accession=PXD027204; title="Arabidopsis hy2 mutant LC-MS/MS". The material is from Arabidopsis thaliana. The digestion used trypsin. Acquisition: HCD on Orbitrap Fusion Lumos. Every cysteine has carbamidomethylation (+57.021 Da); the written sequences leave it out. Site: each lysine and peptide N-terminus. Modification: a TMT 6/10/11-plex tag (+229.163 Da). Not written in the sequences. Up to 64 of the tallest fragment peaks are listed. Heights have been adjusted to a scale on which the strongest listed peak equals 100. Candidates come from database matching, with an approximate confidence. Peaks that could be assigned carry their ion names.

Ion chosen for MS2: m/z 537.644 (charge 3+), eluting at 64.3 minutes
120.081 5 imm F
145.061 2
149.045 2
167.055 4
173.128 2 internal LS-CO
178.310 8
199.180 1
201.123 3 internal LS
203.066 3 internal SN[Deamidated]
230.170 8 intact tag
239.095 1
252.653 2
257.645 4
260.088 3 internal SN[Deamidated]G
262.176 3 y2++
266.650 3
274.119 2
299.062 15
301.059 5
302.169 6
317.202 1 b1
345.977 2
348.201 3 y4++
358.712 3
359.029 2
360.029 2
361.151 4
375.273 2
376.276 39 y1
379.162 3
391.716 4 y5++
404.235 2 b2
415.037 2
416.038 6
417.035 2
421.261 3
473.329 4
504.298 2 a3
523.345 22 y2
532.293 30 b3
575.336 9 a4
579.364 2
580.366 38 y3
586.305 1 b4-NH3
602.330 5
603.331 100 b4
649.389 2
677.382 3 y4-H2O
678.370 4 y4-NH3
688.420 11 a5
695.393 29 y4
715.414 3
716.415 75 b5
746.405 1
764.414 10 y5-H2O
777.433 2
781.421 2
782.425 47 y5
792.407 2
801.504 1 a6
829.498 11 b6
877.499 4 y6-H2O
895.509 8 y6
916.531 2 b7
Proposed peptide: SSQALLSN[Deamidated]GFK - very strong, 99%
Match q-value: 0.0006; Precursor neutral mass: 1609.910 Da